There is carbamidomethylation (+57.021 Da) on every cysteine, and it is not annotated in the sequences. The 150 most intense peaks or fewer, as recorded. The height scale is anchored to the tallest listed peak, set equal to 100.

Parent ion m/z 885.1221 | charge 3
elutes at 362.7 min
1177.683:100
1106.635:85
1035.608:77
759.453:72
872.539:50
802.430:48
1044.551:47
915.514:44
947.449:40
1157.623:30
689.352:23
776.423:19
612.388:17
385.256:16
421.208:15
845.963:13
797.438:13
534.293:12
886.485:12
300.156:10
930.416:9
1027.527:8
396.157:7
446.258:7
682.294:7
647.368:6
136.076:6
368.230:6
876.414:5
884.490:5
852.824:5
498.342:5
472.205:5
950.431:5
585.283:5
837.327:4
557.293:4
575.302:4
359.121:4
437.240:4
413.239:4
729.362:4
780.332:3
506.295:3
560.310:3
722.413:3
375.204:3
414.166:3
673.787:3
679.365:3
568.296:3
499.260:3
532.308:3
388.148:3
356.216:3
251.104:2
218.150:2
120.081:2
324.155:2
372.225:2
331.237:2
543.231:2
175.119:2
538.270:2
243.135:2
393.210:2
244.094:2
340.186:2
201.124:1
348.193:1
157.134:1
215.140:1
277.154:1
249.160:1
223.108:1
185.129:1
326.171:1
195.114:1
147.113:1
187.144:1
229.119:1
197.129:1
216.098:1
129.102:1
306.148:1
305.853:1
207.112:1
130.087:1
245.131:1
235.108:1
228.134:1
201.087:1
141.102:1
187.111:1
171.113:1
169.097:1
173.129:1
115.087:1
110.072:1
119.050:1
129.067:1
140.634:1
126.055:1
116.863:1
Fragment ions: 175.119 = y1, 385.256 = y3, 498.342 = y4, 612.388 = y5, 759.453 = y6, 872.539 = y7, 1035.608 = y8, 1106.635 = y9, 1177.683 = y10, 251.104 = b2, 414.166 = b3, 368.230 = y3-NH3, 396.157 = b3-H2O, 223.108 = a2, 157.134 = LA-CO internal, 171.113 = LG internal, 185.129 = LA internal, 187.144 = TL-CO internal, 197.129 = TL-H2O internal, 207.112 = AY-CO internal, 215.140 = TL internal, 216.098 = NT internal, 228.134 = NI internal, 235.108 = AY internal, 249.160 = YL-CO internal, 277.154 = YL internal, 306.148 = AAY internal, 348.193 = AYL internal, 375.204 = LFN internal, 421.208 = SYLG internal, 538.270 = YLFN internal, 120.081 = imm. F, 136.076 = imm. Y
Possible identities:
1. YSYLGGFDGTSNTLAAYLFNIPLR | 0.90
Precursor error: +8.3 ppm
Matched intensity: 51%
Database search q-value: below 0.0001
Protein: Nicotinate phosphoribosyltransferase (TGRH88_022370, A0A7J6KHD8)
Taxon: Toxoplasma gondii
Precursor neutral mass: 2652.344 Da

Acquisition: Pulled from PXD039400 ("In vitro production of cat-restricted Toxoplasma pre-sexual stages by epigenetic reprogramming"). The study's record names Homo sapiens and Toxoplasma gondii RH. Experimental condition: strain: RH AP2XII-1 mAID / AP2XI-2 mAID; material: infected human foreskin fibroblast cells; genotype: AP2XII-1 and AP2XI-2 conditional double knockdown (auxin-inducible degron); treatment: indole-3-acetic acid (AP2 depletion); time: 48 h; medium: DMEM with 10% fetal bovine serum. Digested with trypsin. What were the spectra measured on? Q Exactive HF.